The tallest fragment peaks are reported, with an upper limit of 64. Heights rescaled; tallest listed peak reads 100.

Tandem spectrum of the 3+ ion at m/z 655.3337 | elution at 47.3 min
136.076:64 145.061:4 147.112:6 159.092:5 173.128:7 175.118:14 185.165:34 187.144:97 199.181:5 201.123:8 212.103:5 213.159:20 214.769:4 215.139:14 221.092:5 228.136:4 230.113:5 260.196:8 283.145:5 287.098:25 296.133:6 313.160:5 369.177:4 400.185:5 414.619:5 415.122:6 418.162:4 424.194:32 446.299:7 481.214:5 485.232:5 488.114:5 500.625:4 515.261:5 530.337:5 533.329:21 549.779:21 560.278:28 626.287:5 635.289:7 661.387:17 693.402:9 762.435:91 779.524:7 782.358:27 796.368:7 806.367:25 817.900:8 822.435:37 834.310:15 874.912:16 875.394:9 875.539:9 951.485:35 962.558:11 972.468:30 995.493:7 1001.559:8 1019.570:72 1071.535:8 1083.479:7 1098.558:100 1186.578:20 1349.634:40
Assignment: GTHQPNFYGSLTQSSVIK (confidence 0.99)
Molecular formula: C87H134N24O28
Mass error: -0.3 ppm
Explained intensity: 34%
Residues the ladder does not order: G1-H3, P5-N6, S10-L11, S15-V16
Assignments: 136.076 = imm(Y), 147.112 = y1, 215.139 = y4-NH3 2+, 260.196 = y2, 296.133 = b3, 424.194 = b4, 446.299 = y4, 533.329 = y5, 635.289 = b6, 661.387 = y6, 762.435 = y7, 782.358 = b7, 962.558 = y9, 1001.559 = y10-H2O, 1019.570 = y10

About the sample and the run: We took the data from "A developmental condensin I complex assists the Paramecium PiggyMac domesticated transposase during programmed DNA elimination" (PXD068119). The sample derives from Paramecium tetraurelia. The protease here was trypsin. MS used: timsTOF Pro 2.